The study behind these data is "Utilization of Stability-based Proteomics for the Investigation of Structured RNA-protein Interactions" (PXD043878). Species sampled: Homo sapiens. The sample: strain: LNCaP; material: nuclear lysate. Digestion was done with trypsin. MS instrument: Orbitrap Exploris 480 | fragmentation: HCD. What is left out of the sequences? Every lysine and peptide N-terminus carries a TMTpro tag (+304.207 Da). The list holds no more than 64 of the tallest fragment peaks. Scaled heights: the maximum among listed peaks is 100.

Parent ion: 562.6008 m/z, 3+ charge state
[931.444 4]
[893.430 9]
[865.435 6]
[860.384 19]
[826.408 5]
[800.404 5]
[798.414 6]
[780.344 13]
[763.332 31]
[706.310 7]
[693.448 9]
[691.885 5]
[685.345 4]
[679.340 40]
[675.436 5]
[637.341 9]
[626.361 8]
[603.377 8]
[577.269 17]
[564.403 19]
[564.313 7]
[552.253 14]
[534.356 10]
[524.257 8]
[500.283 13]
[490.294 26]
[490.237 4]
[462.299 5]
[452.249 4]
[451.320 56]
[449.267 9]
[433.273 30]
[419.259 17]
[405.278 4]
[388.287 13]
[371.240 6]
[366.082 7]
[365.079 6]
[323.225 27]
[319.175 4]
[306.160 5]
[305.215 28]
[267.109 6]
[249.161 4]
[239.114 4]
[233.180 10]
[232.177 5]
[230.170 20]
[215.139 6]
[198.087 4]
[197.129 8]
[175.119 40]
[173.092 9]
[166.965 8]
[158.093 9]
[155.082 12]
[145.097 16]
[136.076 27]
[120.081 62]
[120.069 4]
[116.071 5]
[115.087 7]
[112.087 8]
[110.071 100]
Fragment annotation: {"imm R-NH3": 112.09, "imm F": 120.08, "y1-NH3": 158.09, "y1": 175.12, "whole tag": 305.22, "a1": 405.28, "b1": 433.27, "y4": 490.24, "b2": 564.31, "y5": 577.27, "b3": 679.34, "y6": 706.31, "y7": 763.33, "a4": 798.41, "b4": 826.41, "y8": 860.38}
Rank 1: QMDFPGESSNNR
Conf.: 99%
Competing matches: -
PTMs: only the fixed ones | Elemental formula: C63[13C]7H109N19[15N]2O25S | Cleavages seen: 9 of 11 | Protein: Zinc finger protein 638 (ZNF638, Q14966) | Organism: Homo sapiens | Stretches of unproven order: S9-N11